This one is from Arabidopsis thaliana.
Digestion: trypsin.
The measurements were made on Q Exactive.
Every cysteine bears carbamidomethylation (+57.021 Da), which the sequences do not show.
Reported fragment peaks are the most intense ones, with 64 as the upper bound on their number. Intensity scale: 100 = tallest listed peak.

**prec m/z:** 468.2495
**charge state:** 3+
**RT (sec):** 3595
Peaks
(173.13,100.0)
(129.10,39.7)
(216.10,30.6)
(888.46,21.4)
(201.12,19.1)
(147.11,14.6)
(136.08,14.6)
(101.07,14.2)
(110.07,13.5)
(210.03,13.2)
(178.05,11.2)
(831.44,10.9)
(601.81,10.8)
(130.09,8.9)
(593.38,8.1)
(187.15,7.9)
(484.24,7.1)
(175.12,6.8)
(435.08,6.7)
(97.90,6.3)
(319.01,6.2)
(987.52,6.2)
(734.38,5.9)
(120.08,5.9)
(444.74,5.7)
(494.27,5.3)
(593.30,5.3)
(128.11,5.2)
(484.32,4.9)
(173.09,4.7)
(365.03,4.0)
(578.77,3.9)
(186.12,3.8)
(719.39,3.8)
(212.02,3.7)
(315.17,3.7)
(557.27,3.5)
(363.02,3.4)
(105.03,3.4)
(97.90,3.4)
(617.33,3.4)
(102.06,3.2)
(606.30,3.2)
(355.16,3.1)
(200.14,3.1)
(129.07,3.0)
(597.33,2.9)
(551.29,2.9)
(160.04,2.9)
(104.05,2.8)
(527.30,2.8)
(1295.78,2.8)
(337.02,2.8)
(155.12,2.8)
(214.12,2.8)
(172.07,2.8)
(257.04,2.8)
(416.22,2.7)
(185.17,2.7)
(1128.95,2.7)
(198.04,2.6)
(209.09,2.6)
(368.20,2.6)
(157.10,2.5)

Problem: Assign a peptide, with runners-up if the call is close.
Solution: TVTNVGPHISSYK
Conf.: very strong
Other possibilities: none in contention

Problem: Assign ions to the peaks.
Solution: [(173.13, "a2"), (129.10, "y1-18"), (216.10, "int TN"), (888.46, "y8"), (201.12, "b2"), (147.11, "y1"), (136.08, "imm Y"), (110.07, "imm H"), (831.44, "y7"), (601.81, "y11(2+)"), (130.09, "y1-17"), (484.24, "y4"), (987.52, "y9"), (734.38, "y6"), (444.74, "y8(2+)"), (494.27, "y9(2+)"), (593.30, "y11-17(2+)"), (186.12, "int NV-28"), (315.17, "int VTN"), (597.33, "y5"), (551.29, "y10(2+)"), (214.12, "int NV"), (416.22, "y7(2+)"), (157.10, "int VG")]

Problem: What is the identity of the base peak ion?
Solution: The identity of the m/z 173.13 peak is a2: the first 2 residues (TV), charge 1+, minus CO.

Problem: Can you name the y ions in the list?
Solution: y1, y4, y5, y6, y7, y8, y9, y10 and y11.